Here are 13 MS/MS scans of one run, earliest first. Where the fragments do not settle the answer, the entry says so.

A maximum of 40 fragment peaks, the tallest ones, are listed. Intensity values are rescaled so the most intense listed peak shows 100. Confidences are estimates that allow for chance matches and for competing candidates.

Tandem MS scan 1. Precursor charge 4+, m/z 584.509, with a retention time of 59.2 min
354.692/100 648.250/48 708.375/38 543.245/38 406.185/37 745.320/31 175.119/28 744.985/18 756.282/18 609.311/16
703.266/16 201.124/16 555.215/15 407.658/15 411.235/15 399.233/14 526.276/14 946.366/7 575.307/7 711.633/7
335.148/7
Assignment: VTVRHDLSEGEYDQC[+57.0215]HAC[+57.0215]R with an M+3 precursor
Estimated confidence: firm, 99%
Theoretical neutral mass: 2331.0121 Da | Bond coverage: 12 of 18
Peaks accounted for:
354.692/100 [b6++] 648.250/48 [y10++] 708.375/38 [b6] 543.245/38 [y4] 406.185/37 [y3] 745.320/31 [y18+++ isotope] 175.119/28 [y1] 744.985/18 [y18+++] 756.282/18 [y12++] 609.311/16 [?]
703.266/16 [y5] 201.124/16 [b2] 555.215/15 [y8++] 407.658/15 [y6-NH3++] 411.235/15 [b7++] 399.233/14 [?] 526.276/14 [?] 946.366/7 [y7] 575.307/7 [?] 711.633/7 [?]
335.148/7 [y2]

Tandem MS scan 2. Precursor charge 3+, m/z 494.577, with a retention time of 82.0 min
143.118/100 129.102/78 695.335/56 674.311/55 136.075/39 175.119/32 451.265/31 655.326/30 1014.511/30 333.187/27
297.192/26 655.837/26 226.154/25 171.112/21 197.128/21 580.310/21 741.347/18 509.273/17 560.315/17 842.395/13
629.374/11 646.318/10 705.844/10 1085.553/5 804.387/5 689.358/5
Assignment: ATTRDEIN[+0.9840]EYLR
Estimated confidence: firm, 99%
Theoretical neutral mass: 1480.7158 Da | Bond coverage: 7 of 11
Peaks accounted for:
143.118/100 [?] 129.102/78 [?] 695.335/56 [y5] 674.311/55 [b6] 136.075/39 [immonium Y] 175.119/32 [y1] 451.265/31 [y3] 655.326/30 [y10++] 1014.511/30 [?] 333.187/27 [?]
297.192/26 [?] 655.837/26 [?] 226.154/25 [?] 171.112/21 [?] 197.128/21 [?] 580.310/21 [y4] 741.347/18 [?] 509.273/17 [?] 560.315/17 [?] 842.395/13 [?]
629.374/11 [?] 646.318/10 [y10-H2O++] 705.844/10 [y11++] 1085.553/5 [?] 804.387/5 [?] 689.358/5 [?]

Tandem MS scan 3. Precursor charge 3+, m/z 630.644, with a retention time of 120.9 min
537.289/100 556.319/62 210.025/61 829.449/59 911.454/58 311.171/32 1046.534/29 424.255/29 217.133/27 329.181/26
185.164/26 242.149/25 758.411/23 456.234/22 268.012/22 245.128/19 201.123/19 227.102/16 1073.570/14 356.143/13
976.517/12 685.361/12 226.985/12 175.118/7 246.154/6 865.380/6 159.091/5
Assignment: KYDNGTWLPEEPAAAAR with an M+1 precursor
Estimated confidence: good, 90%
Theoretical neutral mass: 1887.9115 Da | Bond coverage: 6 of 16
Peaks accounted for:
537.289/100 [?] 556.319/62 [y6] 210.025/61 [?] 829.449/59 [?] 911.454/58 [y9] 311.171/32 [PAAA internal] 1046.534/29 [?] 424.255/29 [?] 217.133/27 [?] 329.181/26 [?]
185.164/26 [?] 242.149/25 [?] 758.411/23 [?] 456.234/22 [y9++] 268.012/22 [?] 245.128/19 [?] 201.123/19 [?] 227.102/16 [?] 1073.570/14 [?] 356.143/13 [PEE internal]
976.517/12 [?] 685.361/12 [y7] 226.985/12 [?] 175.118/7 [y1] 246.154/6 [y2] 865.380/6 [b7] 159.091/5 [immonium W]

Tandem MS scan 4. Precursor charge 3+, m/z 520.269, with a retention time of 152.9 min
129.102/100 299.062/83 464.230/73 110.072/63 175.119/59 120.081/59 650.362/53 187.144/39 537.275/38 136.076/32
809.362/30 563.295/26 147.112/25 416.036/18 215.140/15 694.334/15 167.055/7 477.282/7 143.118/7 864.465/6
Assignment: HAIASGLVDMVGMTR with an M+1 precursor
Estimated confidence: firm, 99%
Theoretical neutral mass: 1556.7803 Da | Bond coverage: 7 of 14
Peaks accounted for:
129.102/100 [?] 299.062/83 [?] 464.230/73 [y4] 110.072/63 [immonium H] 175.119/59 [y1] 120.081/59 [?] 650.362/53 [b7] 187.144/39 [?] 537.275/38 [b6] 136.076/32 [?]
809.362/30 [y7] 563.295/26 [y5] 147.112/25 [?] 416.036/18 [?] 215.140/15 [?] 694.334/15 [y6] 167.055/7 [?] 477.282/7 [?] 143.118/7 [?] 864.465/6 [b9]

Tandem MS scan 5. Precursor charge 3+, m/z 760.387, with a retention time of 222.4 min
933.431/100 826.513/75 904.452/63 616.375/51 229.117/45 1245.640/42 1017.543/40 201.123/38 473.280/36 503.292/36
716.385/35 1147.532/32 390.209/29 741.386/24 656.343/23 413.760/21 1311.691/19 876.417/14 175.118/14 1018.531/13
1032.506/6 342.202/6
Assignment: LRLDAGDYLLDVGC[+57.0215]GWGGLAR with an M+2 precursor
Estimated confidence: firm, 99%
Theoretical neutral mass: 2276.1372 Da | Bond coverage: 10 of 20
Peaks accounted for:
933.431/100 [y9] 826.513/75 [?] 904.452/63 [b8] 616.375/51 [?] 229.117/45 [LD internal] 1245.640/42 [b11] 1017.543/40 [b9] 201.123/38 [LD-CO internal] 473.280/36 [y5] 503.292/36 [?]
716.385/35 [y7] 1147.532/32 [y11] 390.209/29 [?] 741.386/24 [b7] 656.343/23 [?] 413.760/21 [?] 1311.691/19 [?] 876.417/14 [y8] 175.118/14 [y1] 1018.531/13 [?]
1032.506/6 [y10] 342.202/6 [LLD internal]

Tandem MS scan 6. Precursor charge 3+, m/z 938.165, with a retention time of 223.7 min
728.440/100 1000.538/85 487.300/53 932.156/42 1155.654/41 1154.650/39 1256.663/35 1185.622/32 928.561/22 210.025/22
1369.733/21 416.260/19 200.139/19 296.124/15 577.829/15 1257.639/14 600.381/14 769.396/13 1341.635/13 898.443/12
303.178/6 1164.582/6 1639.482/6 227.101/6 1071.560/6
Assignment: QINKFIEVFDHALANAPVSTEQALR with an M+1 precursor
Estimated confidence: good, 85%
Could also be: other - speculative, 15%
Theoretical neutral mass: 2810.4715 Da | Bond coverage: 7 of 24
Peaks accounted for:
728.440/100 [?] 1000.538/85 [y9] 487.300/53 [y4] 932.156/42 [precursor-NH3+++] 1155.654/41 [?] 1154.650/39 [?] 1256.663/35 [y12] 1185.622/32 [y11] 928.561/22 [?] 210.025/22 [?]
1369.733/21 [y13] 416.260/19 [?] 200.139/19 [?] 296.124/15 [?] 577.829/15 [?] 1257.639/14 [?] 600.381/14 [?] 769.396/13 [?] 1341.635/13 [?] 898.443/12 [?]
303.178/6 [?] 1164.582/6 [y21++] 1639.482/6 [?] 227.101/6 [?] 1071.560/6 [y10]

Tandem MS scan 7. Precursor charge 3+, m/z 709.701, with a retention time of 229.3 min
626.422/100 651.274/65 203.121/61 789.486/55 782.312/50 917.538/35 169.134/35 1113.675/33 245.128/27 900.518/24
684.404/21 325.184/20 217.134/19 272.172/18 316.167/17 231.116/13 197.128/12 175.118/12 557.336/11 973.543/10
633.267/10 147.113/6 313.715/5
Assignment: MVPFAGYDMPVQYPLGVLK with an M+2 precursor
Estimated confidence: fair, 80%
Could also be: MVPFAGFDM[+15.9949]PVQYPLGVLK with an M+2 precursor - speculative, 10%
The evidence is split between these peptides.
Peaks accounted for (top candidate):
626.422/100 [y6] 651.274/65 [PFAGYD internal] 203.121/61 [a2] 789.486/55 [y7] 782.312/50 [?] 917.538/35 [y8] 169.134/35 [VP-CO internal] 1113.675/33 [y10] 245.128/27 [PF internal] 900.518/24 [y8-NH3]
684.404/21 [?] 325.184/20 [PVQ internal] 217.134/19 [PF-CO internal] 272.172/18 [?] 316.167/17 [PFA internal] 231.116/13 [b2] 197.128/12 [VP internal] 175.118/12 [?] 557.336/11 [y10++] 973.543/10 [?]
633.267/10 [?] 147.113/6 [y1] 313.715/5 [y6++]

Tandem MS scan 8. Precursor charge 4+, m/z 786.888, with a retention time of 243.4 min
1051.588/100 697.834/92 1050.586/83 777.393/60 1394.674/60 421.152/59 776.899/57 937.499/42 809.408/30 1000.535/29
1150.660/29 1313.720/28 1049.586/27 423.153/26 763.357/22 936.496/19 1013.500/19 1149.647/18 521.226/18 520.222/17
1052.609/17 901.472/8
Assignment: SLATGKDLDVFLGNWMPTMENDIKQYR with an M+2 precursor
Estimated confidence: tentative, 55%
Could also be: other - tentative, 45%
Peaks accounted for:
1051.588/100 [?] 697.834/92 [y11++] 1050.586/83 [?] 777.393/60 [?] 1394.674/60 [y11] 421.152/59 [?] 776.899/57 [?] 937.499/42 [y7 isotope] 809.408/30 [b15++] 1000.535/29 [b10]
1150.660/29 [?] 1313.720/28 [?] 1049.586/27 [?] 423.153/26 [?] 763.357/22 [y12++] 936.496/19 [y7] 1013.500/19 [?] 1149.647/18 [?] 521.226/18 [?] 520.222/17 [?]
1052.609/17 [?] 901.472/8 [b9]

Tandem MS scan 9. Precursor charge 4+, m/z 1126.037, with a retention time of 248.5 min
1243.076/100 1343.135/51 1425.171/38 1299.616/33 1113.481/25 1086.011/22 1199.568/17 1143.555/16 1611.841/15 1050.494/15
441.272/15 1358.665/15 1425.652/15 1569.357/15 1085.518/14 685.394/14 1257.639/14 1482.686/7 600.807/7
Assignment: LIVDLMYEGGIANM[+15.9949]NYSISNNAEYGEYVTGPEVINEESRK with an M+3 precursor
Estimated confidence: fair, 80%
Could also be: LIVDLM[+15.9949]YEGGIANMNYSISNNAEYGEYVTGPEVINEESRK with an M+3 precursor - speculative, 5%
The peaks do not settle the modification site.
Peaks accounted for (top candidate):
1243.076/100 [y22++] 1343.135/51 [y24++] 1425.171/38 [?] 1299.616/33 [y23++] 1113.481/25 [?] 1086.011/22 [y19++ isotope] 1199.568/17 [y21++] 1143.555/16 [?] 1611.841/15 [?] 1050.494/15 [?]
441.272/15 [b4] 1358.665/15 [?] 1425.652/15 [?] 1569.357/15 [?] 1085.518/14 [y19++] 685.394/14 [b6] 1257.639/14 [y11] 1482.686/7 [?] 600.807/7 [y10++]

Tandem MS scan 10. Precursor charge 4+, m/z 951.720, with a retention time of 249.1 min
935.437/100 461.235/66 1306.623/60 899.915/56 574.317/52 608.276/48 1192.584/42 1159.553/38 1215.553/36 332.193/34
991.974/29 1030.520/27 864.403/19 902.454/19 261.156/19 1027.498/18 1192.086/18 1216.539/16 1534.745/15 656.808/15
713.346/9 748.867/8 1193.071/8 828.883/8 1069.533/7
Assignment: AFLHSHSYTGNPLAC[+57.0215]AAALATLDIFEQDNVIEANK with an M+2 precursor
Estimated confidence: firm, 99%
Theoretical neutral mass: 3800.8468 Da | Bond coverage: 20 of 34
Peaks accounted for:
935.437/100 [b18++] 461.235/66 [y4] 1306.623/60 [y11] 899.915/56 [b17++] 574.317/52 [y5] 608.276/48 [b11++] 1192.584/42 [b23++ isotope] 1159.553/38 [y10] 1215.553/36 [b11] 332.193/34 [b3]
991.974/29 [b19++] 1030.520/27 [y9] 864.403/19 [b16++] 902.454/19 [y8] 261.156/19 [y2] 1027.498/18 [b20++] 1192.086/18 [b23++] 1216.539/16 [?] 1534.745/15 [y13] 656.808/15 [b12++]
713.346/9 [b13++] 748.867/8 [b14++] 1193.071/8 [?] 828.883/8 [b15++] 1069.533/7 [?]

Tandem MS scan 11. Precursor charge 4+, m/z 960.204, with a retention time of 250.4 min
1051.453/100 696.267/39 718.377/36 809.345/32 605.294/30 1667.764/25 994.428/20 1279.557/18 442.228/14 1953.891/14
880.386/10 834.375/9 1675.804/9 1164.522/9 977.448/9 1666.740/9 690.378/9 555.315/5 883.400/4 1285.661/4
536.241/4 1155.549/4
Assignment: IGIEAAYPPFAFKQPDGSIAGFDYDIGNALC[+57.0215]EEMK with an M+3 precursor
Estimated confidence: tentative, 60%
Could also be: IGIEAAYPPFAFKQ[+0.9840]PDGSIAGFDYDIGNALC[+57.0215]EEMK with an M+2 precursor - speculative, 25%
Deamidation and a 13C precursor both add about 1 Da.
Peaks accounted for (top candidate):
1051.453/100 [y9] 696.267/39 [y5] 718.377/36 [b7] 809.345/32 [y6] 605.294/30 [?] 1667.764/25 [y30-NH3++] 994.428/20 [y8] 1279.557/18 [y11] 442.228/14 [?] 1953.891/14 [?]
880.386/10 [y7] 834.375/9 [?] 1675.804/9 [?] 1164.522/9 [y10] 977.448/9 [?] 1666.740/9 [?] 690.378/9 [a7] 555.315/5 [b6] 883.400/4 [?] 1285.661/4 [?]
536.241/4 [y4] 1155.549/4 [?]

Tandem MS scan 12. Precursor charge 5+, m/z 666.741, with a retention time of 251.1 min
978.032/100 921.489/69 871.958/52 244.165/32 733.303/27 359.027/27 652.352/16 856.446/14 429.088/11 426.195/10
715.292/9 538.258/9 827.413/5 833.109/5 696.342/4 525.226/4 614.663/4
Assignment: GMGGAMDLVAGADNIIVTMTHASKDGESKLLPK with an M+2 precursor
Estimated confidence: tentative, 55%
Could also be: other - tentative, 45%
Peaks accounted for:
978.032/100 [y18++] 921.489/69 [y17++] 871.958/52 [y16++] 244.165/32 [y2] 733.303/27 [b8] 359.027/27 [?] 652.352/16 [y18+++] 856.446/14 [?] 429.088/11 [?] 426.195/10 [?]
715.292/9 [b8-H2O] 538.258/9 [?] 827.413/5 [?] 833.109/5 [?] 696.342/4 [?] 525.226/4 [?] 614.663/4 [y17+++]

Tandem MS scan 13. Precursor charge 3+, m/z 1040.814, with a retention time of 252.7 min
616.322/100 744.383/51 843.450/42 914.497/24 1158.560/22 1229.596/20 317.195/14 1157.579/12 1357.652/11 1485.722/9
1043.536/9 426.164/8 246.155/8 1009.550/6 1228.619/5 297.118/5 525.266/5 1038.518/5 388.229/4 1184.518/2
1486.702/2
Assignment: YFDNANEFSLYSAIQQADQ[+0.9840]AVQPMAAAR
Estimated confidence: good, 90%
Theoretical neutral mass: 3119.4295 Da | Bond coverage: 13 of 27
Peaks accounted for:
616.322/100 [y6] 744.383/51 [y7] 843.450/42 [y8] 914.497/24 [y9] 1158.560/22 [y11] 1229.596/20 [y12] 317.195/14 [y3] 1157.579/12 [?] 1357.652/11 [y13] 1485.722/9 [y14]
1043.536/9 [y10] 426.164/8 [b3] 246.155/8 [y2] 1009.550/6 [?] 1228.619/5 [?] 297.118/5 [?] 525.266/5 [?] 1038.518/5 [?] 388.229/4 [y4] 1184.518/2 [?]
1486.702/2 [?]

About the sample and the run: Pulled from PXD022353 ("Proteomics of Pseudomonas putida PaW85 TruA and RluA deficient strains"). This one is from Pseudomonas putida KT2440. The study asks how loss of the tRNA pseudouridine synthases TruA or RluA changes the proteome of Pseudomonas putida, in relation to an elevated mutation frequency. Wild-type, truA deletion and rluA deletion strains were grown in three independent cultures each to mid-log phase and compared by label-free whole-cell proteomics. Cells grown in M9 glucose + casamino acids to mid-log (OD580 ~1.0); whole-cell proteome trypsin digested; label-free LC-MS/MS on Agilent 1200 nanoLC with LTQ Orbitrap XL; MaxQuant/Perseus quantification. Recorded for this sample: strain: PaW85 (KT2440 isogenic); material: whole cells; genotype: rluA deletion; medium: M9 glucose + casamino acids; time: mid-log phase. The peptides result from digestion with trypsin. Spectra were acquired on LTQ Orbitrap XL.